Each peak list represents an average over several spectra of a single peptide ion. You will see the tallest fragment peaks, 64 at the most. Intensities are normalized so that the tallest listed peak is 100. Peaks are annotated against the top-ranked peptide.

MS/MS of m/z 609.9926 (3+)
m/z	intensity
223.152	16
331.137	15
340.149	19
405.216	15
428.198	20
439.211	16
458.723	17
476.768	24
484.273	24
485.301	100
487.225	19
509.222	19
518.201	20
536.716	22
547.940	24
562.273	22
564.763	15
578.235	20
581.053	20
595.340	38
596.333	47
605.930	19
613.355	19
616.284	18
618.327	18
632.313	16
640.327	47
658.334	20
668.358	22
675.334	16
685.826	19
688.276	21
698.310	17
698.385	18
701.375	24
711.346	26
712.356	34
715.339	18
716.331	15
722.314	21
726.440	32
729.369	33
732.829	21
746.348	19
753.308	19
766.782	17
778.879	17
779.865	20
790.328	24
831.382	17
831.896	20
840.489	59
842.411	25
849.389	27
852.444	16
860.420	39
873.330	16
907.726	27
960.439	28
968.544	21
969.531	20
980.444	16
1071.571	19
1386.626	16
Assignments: 331.137 is internal AMQ | 340.149 is b(3)-17 | 485.301 is y(4) | 487.225 is internal MQNL | 596.333 is y(5)-17 | 613.355 is y(5) | 640.327 is b(6)-18 | 658.334 is b(6) | 701.375 is a(7) | 711.346 is b(7)-18 | 712.356 is b(7)-17 | 726.440 is y(6) | 729.369 is b(7) | 840.489 is y(7) | 842.411 is b(8)-18 | 860.420 is b(8) | 968.544 is y(8) | 969.531 is y(8)+i
Best candidate: QVESTLAMQNLQPQIK
Reliability: 0.90
Chemical formula: C78H134N22O26S
Intensity explained: 40%

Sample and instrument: The sample analysed here came from Zea mays. Fragmentation type: CID.